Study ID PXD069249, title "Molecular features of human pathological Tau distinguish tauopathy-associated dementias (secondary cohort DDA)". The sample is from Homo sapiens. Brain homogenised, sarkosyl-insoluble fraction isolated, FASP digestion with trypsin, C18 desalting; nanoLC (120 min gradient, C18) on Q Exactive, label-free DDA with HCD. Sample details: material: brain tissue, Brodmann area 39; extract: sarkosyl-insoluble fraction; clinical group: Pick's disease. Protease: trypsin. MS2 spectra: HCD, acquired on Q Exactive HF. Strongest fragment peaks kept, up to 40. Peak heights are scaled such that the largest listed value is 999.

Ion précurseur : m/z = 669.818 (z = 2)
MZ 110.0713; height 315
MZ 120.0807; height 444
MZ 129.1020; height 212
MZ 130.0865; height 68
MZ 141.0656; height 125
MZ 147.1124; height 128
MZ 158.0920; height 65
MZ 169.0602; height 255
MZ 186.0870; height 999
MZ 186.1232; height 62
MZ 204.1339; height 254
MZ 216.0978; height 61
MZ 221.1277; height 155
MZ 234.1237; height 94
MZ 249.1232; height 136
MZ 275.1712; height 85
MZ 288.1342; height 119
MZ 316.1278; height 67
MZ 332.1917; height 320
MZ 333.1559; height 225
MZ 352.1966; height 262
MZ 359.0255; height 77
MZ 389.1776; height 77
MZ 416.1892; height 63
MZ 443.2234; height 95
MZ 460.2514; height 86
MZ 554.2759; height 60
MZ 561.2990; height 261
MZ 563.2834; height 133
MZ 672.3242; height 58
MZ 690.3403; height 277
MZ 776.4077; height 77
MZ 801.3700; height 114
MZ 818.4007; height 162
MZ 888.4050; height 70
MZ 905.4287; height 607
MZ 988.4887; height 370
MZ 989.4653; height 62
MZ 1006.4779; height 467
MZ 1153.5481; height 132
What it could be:
1. ANFTSQETQGAGK - 0.99
Mods: none
Molecular formula: C55H87N17O22
Theoretical neutral mass: 1337.6212 Da
Bonds covered: 11 of 12
Measured neutral mass: 1337.621 Da
Identified fragments: 186.0870 is b2 | 905.4287 is y9 | 1006.4779 is y10 | 120.0807 is F immonium | 332.1917 is y4 | 690.3403 is y7 | 561.2990 is y6 | 169.0602 is b2-17 | 204.1339 is y2 | 333.1559 is b3 | 129.1020 is y1-18 | 818.4007 is y8 | 221.1277 is internal-FT-28 | 249.1232 is internal-FT | 1153.5481 is y11 | 147.1124 is y1 | 801.3700 is y8-17 | 443.2234 is y5-17 | 460.2514 is y5 | 275.1712 is y3 | 888.4050 is y9-17 | 130.0865 is y1-17 | 316.1278 is b3-17 | 158.0920 is a2 | 416.1892 is b4-18 | 186.1232 is y2-18 | 216.0978 is internal-SQ | 672.3242 is y7-18